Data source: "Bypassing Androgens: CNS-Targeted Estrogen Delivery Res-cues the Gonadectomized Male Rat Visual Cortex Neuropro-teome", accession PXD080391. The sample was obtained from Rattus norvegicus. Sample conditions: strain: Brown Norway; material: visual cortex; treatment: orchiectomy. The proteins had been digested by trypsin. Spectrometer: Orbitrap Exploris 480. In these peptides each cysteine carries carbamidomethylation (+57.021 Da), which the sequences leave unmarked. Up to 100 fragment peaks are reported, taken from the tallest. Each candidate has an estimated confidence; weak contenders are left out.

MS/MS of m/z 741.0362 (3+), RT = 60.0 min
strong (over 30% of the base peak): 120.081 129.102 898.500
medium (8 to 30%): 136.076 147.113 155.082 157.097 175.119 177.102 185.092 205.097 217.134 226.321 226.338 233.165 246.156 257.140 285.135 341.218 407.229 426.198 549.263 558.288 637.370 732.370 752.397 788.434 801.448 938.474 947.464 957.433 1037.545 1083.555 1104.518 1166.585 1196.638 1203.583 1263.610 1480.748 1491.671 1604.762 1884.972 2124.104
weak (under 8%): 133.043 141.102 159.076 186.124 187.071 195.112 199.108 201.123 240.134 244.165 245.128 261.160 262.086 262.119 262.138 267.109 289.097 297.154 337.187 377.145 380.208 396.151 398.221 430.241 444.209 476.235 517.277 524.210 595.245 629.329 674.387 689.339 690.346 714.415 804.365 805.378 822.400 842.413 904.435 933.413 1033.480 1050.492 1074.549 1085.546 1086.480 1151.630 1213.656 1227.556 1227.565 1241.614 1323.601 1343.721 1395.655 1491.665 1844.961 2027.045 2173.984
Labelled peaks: 147.113 = y1, 244.165 = y2, 341.218 = y3, 714.415 = y7, 801.448 = y8, 898.500 = y9, 1213.656 = y12, 1844.961 = y18, 205.097 = b2, 262.119 = b3, 377.145 = b4, 1323.601 = b13, 129.102 = y1-H2O, 1196.638 = y12-NH3, 177.102 = a2, 517.277 = int(PFSGK), 558.288 = int(PSSSAK), 120.081 = imm(F)
Likeliest peptide: GFGDPFSGKDPFAPSSSAKPPK
Est. probability: 90%
Lower-ranked matches: -
Mods: none | Chemical formula: C102H149N25O31 | Calculated mass: 2220.0851 Da | Precursor error: +0.7 ppm | Bonds covered: 10 of 21 | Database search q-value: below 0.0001 | Source protein: Epidermal growth factor receptor substrate 15-like 1 (Eps15l1, A0A8I6A726) | Protein positions: 846-867 | Neutral mass: 2220.087 Da | Order not shown by the fragments: G1-F2, P5-D10, P11-A13, S16-K19
Probable co-eluting peptide: SPWSNKYDPPLEDGAMPSAR [z=3] - 175.119 = y1, 185.092 = b2, 246.156 = y2, 430.241 = y4, 689.339 = y7, 804.365 = y8, 933.413 = y9